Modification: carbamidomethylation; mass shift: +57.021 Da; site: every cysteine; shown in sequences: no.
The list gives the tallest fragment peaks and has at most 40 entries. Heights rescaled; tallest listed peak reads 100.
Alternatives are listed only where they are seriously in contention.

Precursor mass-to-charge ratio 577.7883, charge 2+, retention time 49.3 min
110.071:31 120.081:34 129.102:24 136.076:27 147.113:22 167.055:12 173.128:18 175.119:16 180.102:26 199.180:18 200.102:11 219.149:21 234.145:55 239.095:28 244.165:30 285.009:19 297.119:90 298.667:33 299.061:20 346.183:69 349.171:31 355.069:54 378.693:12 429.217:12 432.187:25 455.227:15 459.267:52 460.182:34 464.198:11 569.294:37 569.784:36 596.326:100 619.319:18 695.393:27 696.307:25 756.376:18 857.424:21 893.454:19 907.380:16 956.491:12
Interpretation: (-17.03)-QGQYVHLGGGR - almost certain, 99%
Precursor mass error: -0.7 ppm
Explained intensity: 45%
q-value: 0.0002
Protein's organism: Phaffia rhodozyma
Observed mass: 1153.562 Da
Fragment matches: 110.071 is imm(H), 136.076 is imm(Y), 175.119 is y1, 297.119 is b3, 298.667 is y6++, 346.183 is y4, 432.187 is a4, 459.267 is y5, 460.182 is b4, 596.326 is y6, 695.393 is y7, 696.307 is b6

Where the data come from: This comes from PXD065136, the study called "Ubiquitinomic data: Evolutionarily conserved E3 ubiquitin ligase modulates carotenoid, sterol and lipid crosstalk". Taxon: Phaffia rhodozyma. Sample conditions: strain: CBS 6938; material: cells; time: 12 h culture; extract: K-ε-GG ubiquitin remnant peptide enrichment. The peptides result from digestion with trypsin. Instrument: Q Exactive HF-X; fragmentation: HCD.